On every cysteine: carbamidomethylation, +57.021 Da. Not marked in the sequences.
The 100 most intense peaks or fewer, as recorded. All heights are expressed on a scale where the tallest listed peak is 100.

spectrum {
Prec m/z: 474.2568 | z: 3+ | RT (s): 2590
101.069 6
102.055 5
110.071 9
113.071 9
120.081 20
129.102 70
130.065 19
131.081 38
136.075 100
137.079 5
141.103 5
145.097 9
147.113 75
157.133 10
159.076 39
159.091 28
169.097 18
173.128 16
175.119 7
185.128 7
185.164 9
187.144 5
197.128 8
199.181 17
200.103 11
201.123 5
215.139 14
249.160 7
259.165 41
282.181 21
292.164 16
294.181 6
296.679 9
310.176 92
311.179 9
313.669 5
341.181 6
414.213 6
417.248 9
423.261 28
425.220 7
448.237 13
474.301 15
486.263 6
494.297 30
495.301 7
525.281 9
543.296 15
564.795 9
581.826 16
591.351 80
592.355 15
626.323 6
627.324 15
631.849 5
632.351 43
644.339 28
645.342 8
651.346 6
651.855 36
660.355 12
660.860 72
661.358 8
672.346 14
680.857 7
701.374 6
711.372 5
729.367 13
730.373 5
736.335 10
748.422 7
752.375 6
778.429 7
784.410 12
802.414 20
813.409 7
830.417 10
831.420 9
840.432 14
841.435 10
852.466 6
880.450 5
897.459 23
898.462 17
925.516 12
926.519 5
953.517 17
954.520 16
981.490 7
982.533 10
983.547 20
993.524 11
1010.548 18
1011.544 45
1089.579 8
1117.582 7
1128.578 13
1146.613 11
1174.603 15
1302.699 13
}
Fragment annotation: 147.113 -> y1, 310.176 -> y2, 423.261 -> y3, 494.297 -> y4, 591.351 -> y5, 631.849 -> y10(2+), 660.355 -> y11(2+), 159.076 -> b2, 644.339 -> b6, 830.417 -> b7, 129.102 -> y1-18, 292.164 -> y2-18, 626.323 -> b6-18, 313.669 -> b6-18(2+), 131.081 -> a2, 282.181 -> internal-PAL, 136.075 -> immonium Y, 159.091 -> immonium W, 137.079 -> immonium Y+i, 311.179 -> y2+i, 495.301 -> y4+i, 592.355 -> y5+i, 645.342 -> b6+i, 831.420 -> b7+i
Peptide: TGTIRDWPALYK (confidence 0.99)
Modifications: none; Elemental formula: C66H101N17O18; Calculated monoisotopic mass: 1419.7510 Da; Intensity explained: 43%; From protein: Methyltransferase (SMACR_09545, A0A8S8ZWZ3); Protein positions: 221-232; Species: Sordaria macrospora; Measured neutral mass: 1419.749 Da

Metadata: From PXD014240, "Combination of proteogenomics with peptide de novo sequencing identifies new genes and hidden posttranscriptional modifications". In terms of species, the sample is from Sordaria macrospora. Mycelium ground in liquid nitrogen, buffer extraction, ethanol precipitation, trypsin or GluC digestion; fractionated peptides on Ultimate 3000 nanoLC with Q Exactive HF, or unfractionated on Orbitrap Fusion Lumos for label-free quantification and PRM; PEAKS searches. Sample details: strain: R19027 (wild type); genotype: wild type; genome: PRJNA391581; material: mycelium; time: 7 days; medium: BMM liquid medium; method: trypsin digestion, pH 8. Enzymatic digestion was performed using trypsin.